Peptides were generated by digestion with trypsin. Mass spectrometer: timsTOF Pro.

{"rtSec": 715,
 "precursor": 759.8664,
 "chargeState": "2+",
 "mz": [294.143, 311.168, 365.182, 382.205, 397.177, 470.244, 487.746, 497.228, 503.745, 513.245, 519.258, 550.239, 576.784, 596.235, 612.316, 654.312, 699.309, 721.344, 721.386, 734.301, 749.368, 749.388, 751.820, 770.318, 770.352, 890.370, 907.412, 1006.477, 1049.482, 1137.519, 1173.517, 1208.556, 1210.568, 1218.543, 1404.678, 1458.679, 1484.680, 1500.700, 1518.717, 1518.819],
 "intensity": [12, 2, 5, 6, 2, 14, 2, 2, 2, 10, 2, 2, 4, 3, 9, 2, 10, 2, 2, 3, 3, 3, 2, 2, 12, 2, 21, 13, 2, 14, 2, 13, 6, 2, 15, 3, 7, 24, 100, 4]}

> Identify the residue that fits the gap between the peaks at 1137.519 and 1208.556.
The step is 71.037; alanine (A) has residue mass 71.037 and matches it.

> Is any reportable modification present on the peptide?
The answer is no.

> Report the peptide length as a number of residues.
It contains 14 residues.

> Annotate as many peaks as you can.
294.143 [b3-NH3] | 311.168 [b3] | 365.182 [b4-NH3] | 382.205 [b4] | 470.244 [y4] | 503.745 [y9++] | 513.245 [b5] | 612.316 [b6] | 654.312 [y12++] | 699.309 [y6] | 749.368 [b7] | 770.352 [y7] | 890.370 [y8-NH3] | 907.412 [y8] | 1006.477 [y9] | 1049.482 [b10] | 1137.519 [y10] | 1208.556 [y11] | 1404.678 [y13] | 1518.717 [prec]

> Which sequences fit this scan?
- NPVAMVHANDGTHR (high, 99%)

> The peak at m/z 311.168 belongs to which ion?
The peak at m/z 311.168 comes from b3, that is, the first 3 residues (NPV), charge 1+.

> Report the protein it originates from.
HHIP-like protein 1 (EOD39_0929, A0A444UJL7, Acipenser ruthenus), residues 202 to 215; number of other genes with the same peptide: 13.